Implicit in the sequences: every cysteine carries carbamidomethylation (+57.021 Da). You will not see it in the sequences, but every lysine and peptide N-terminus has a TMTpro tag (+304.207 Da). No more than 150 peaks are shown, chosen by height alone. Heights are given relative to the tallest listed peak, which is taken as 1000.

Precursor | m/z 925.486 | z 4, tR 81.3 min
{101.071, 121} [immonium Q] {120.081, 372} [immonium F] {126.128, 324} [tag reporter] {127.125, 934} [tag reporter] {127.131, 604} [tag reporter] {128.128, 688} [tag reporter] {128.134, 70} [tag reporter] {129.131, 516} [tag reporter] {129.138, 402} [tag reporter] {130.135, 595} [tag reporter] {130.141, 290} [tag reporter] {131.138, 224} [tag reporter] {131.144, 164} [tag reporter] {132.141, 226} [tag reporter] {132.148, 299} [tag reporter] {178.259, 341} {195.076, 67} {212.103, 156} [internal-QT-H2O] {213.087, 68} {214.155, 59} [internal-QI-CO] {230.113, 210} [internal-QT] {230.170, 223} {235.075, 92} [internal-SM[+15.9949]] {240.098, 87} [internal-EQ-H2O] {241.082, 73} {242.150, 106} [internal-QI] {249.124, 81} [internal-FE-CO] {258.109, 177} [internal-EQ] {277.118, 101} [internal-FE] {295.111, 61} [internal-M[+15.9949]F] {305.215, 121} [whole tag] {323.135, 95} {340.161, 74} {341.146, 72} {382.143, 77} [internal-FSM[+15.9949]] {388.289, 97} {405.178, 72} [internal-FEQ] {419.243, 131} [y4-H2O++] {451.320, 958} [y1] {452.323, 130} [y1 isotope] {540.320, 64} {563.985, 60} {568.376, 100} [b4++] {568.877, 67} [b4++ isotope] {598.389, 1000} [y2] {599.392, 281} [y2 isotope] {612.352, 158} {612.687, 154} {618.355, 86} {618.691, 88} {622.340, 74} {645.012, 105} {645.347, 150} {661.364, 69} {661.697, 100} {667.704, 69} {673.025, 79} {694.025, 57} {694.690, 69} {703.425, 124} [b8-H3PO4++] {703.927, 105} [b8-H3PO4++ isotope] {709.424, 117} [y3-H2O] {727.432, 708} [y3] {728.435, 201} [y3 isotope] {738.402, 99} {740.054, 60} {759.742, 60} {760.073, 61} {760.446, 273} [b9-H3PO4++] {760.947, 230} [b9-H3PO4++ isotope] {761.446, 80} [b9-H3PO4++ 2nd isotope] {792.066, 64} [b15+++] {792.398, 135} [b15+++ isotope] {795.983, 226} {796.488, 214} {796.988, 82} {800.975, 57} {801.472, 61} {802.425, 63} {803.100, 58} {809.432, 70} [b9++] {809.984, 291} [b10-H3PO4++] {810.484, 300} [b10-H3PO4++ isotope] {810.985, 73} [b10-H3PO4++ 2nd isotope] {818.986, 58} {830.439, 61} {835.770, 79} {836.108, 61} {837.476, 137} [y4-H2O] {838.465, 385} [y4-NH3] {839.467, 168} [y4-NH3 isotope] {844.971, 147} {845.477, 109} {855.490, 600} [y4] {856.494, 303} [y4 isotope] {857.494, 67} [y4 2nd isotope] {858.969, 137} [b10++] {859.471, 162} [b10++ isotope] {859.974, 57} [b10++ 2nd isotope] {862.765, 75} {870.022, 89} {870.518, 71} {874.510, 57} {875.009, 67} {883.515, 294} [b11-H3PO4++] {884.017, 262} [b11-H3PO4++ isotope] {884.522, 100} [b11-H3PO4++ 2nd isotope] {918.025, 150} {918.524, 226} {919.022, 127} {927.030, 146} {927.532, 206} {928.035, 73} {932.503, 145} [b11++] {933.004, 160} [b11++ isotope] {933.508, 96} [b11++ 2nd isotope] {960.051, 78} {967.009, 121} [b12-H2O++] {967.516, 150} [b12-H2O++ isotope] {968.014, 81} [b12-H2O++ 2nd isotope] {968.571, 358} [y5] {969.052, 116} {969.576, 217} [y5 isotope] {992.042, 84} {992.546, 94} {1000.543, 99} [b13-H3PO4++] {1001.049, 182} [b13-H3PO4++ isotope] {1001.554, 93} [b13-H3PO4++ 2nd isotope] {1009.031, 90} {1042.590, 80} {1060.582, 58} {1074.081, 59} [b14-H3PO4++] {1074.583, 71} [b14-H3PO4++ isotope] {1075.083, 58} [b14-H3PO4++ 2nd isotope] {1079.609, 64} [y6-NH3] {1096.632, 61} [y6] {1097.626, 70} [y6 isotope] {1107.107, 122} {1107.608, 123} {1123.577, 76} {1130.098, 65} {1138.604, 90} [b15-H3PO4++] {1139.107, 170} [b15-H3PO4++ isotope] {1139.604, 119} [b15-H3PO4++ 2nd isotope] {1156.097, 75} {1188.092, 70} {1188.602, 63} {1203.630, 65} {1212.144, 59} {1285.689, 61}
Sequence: KRIEGGSS[+79.9663]NVFSM[+15.9949]FEQTQIQEFK, fairly high, 85%; KRIEGGS[+79.9663]SNVFSM[+15.9949]FEQTQIQEFK, very low, 10%
Elemental formula: C142[13C]21H260N35[15N]6O51PS
Explained intensity: 73%

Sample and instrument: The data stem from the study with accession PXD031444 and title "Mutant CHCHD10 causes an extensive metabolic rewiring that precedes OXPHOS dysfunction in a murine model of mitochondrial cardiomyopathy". The biological source of the sample is Mus musculus. The sample was digested using trypsin. Acquisition details: instrument Orbitrap Fusion Lumos, fragmentation HCD.